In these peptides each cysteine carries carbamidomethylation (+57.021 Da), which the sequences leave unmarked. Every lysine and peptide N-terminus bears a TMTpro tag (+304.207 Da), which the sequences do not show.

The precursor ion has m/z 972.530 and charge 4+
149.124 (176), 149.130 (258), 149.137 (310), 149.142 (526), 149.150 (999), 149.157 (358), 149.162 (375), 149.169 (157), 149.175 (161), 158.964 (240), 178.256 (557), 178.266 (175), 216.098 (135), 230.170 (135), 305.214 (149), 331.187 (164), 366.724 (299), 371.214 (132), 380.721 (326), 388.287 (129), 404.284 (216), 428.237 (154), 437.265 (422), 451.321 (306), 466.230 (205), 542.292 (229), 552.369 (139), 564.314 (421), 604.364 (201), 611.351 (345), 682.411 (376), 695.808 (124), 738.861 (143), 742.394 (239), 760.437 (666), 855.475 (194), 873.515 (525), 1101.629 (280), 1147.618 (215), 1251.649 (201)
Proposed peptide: VCPVLIDLTAPDSNDDVKTEAVAIMCK 90%
Calculated monoisotopic mass: 3886.0712 Da | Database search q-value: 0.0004 | Source protein: Serine/threonine-protein phosphatase 4 regulatory subunit 1 (Ppp4r1, Q8K2V1) | Location: 173-199 | Species: Mus musculus | Neutral mass: 3886.091 Da | Order not shown by the fragments: P3-V4, I6-D7, L8-A23
Fragment assignments: 305.214 is tag ion | 404.284 is b1 | 428.237 is y4++ | 451.321 is y1 | 564.314 is b2 | 611.351 is y2 | 742.394 is y3 | 760.437 is b4 | 855.475 is y4 | 873.515 is b5 | 1101.629 is b7

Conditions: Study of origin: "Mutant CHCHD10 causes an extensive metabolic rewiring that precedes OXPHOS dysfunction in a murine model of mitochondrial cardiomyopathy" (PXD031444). Sample source (organism): Mus musculus. The sample: material: heart. Peptides were produced with trypsin as the protease. These are HCD spectra acquired on Orbitrap Fusion Lumos.